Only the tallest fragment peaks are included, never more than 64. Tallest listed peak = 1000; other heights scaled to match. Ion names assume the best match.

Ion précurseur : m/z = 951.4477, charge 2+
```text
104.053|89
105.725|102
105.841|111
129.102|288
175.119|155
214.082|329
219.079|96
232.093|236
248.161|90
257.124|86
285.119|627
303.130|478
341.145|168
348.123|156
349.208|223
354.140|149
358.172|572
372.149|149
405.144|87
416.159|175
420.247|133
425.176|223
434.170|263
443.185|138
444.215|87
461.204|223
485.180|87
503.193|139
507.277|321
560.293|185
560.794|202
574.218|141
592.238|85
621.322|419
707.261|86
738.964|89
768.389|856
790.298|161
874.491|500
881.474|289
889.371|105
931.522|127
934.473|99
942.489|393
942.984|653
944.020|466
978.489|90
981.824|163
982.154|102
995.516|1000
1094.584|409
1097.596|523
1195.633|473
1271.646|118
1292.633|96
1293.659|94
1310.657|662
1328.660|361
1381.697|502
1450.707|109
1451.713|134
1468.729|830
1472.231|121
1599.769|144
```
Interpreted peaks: {"y2 +TK": 248.16, "y3 +T": 349.21, "y4 +A": 420.25, "y5 +S": 507.28, "y6 +N": 621.32, "y7 +F": 768.39, "y8 +I": 881.47, "y9 +N": 995.52, "y10 +V": 1094.58, "y11 +T": 1195.63, "y12 +D": 1310.66, "y13 +A": 1381.70, "y14 +S": 1468.73, "y15 +M": 1599.77, "b3 +SGS": 232.09, "b4 +A": 303.13, "b5 +M": 434.17, "b7 +SA": 592.24, "b8 +D": 707.26, "y1-H2O": 129.10, "y9-NH3": 978.49, "y14-H2O": 1450.71, "y14-NH3": 1451.71, "b3-H2O": 214.08, "b4-H2O": 285.12, "b5-H2O": 416.16, "b6-H2O": 503.19, "b9-H2O": 790.30, "b10-H2O": 889.37, "int MS": 219.08, "int MSAD": 405.14, "imm(M)": 104.05}
Match: SGSAMSADTVNIFNSATTK, 0.99
Modified residues: none | Chemical formula: C78H128N22O31S | Error: -1.5 ppm | Matched intensity: 59% | Backbone bonds with an ion: 15 of 18 | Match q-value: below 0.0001 | Protein match: Uncharacterized protein (Amuc_0826, B2UQC4) | Protein's organism: Akkermansia muciniphila | Order not shown by the fragments: S1-S3, T18-K19

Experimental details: Taxonomy: Akkermansia muciniphila ATCC BAA-835. The sample: strain: MucT (ATCC BAA-835); material: cells; medium: basal medium; treatment: vehicle control; time: 12 h. Peptides were generated by digestion with trypsin. Fragmentation was carried out by HCD, with Orbitrap Exploris 480 as the instrument.